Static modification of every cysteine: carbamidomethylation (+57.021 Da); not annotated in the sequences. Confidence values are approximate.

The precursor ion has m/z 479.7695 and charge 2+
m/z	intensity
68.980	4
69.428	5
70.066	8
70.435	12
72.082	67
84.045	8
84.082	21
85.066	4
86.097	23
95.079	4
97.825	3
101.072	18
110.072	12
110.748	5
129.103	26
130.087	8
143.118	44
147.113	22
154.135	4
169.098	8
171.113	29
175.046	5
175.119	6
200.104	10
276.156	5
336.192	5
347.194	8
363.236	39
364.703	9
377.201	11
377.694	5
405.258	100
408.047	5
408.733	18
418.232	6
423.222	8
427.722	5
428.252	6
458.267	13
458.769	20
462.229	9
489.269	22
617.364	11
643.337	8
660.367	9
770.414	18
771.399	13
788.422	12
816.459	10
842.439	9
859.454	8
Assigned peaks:
- y1 +K, 147.113
- y2 +E, 276.156
- y3 +A, 347.194
- y4 +A, 418.232
- y5 +A, 489.269
- y6 +K[Carbamyl], 660.367
- y7 +Q, 788.422
- y8 +A, 859.454
- b2 +VA, 171.113
- y1-H2O, 129.103
- y1-NH3, 130.087
- y6-NH3, 643.337
- y7-H2O, 770.414
- y7-NH3, 771.399
- y8-NH3, 842.439
- a2, 143.118
- immonium V, 72.082
- immonium E-H2O, 84.045
- immonium K-NH3, 84.082
- immonium Q, 101.072
Ranked matches: {"VAQK[Carbamyl]AAAEK": "90%"}
PTMs: carbamylation on K4 | Chemical formula: C40H71N13O14 | Explained intensity: 48% | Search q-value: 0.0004 | Residues the ladder does not order: none

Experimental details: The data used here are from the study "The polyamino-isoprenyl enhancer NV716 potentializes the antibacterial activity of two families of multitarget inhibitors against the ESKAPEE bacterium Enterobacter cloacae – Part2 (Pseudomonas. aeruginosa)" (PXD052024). Organism of origin: Pseudomonas aeruginosa BWHPSA046. Sample conditions: strain: PAO1; material: total cell lysate; extract: streptavidin enrichment of desthiobiotin-clicked proteins. The protease here was trypsin. The measurements were made on Q Exactive Plus. Fragment peaks have been charge-reduced to 1+ wherever their charge could be determined.